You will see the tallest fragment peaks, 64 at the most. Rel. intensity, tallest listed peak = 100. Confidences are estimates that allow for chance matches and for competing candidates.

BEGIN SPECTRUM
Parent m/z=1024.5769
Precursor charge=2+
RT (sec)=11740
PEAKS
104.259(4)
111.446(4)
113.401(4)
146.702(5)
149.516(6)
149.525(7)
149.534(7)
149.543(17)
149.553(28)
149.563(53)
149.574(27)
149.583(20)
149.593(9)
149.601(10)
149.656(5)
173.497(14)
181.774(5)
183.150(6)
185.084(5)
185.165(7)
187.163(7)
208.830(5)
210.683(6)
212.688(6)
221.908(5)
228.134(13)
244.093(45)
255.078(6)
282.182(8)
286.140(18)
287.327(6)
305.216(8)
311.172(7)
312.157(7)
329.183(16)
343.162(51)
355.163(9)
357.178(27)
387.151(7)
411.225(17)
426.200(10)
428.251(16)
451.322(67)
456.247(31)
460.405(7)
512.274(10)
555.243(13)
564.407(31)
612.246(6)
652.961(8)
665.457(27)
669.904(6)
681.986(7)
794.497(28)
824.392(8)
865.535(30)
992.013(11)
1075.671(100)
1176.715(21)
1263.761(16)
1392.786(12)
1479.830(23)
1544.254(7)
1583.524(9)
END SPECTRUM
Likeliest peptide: IDGAVISESTPIAETIK[+304.2071]
Match probability: 0.99
Modified residues: a TMTpro tag on K17; Formula: C84[13C]7H155N19[15N]2O31; Calculated monoisotopic mass: 2047.1373 Da; Precursor mass error: +0.9 ppm; Explained intensity: 60%; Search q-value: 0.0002; Source protein: Lamina-associated polypeptide 2, isoforms beta/delta/epsilon/gamma (Tmpo, Q61029); Position in protein: 269-285; Observed mass: 2047.139 Da; Order not shown by the fragments: I1-G3, P11-I12
Annotated peaks: 228.134 internal GAV, 244.093 internal DGA, 282.182 internal PIA, 286.140 b(3), 305.216 tag ion, 329.183 a(4), 343.162 internal DGAV, 357.178 b(4), 411.225 internal PIAE, 428.251 a(5), 451.322 y(1), 456.247 b(5), 512.274 internal PIAET, 564.407 y(2), 665.457 y(3), 794.497 y(4), 865.535 y(5), 1075.671 y(7), 1176.715 y(8), 1263.761 y(9), 1392.786 y(10), 1479.830 y(11)

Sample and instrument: Species of origin: Mus musculus. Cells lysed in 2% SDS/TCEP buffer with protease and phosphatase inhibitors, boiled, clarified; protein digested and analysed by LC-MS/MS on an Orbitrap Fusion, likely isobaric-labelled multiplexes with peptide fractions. The proteins had been digested by trypsin. Instrument: Orbitrap Fusion; fragmentation: HCD.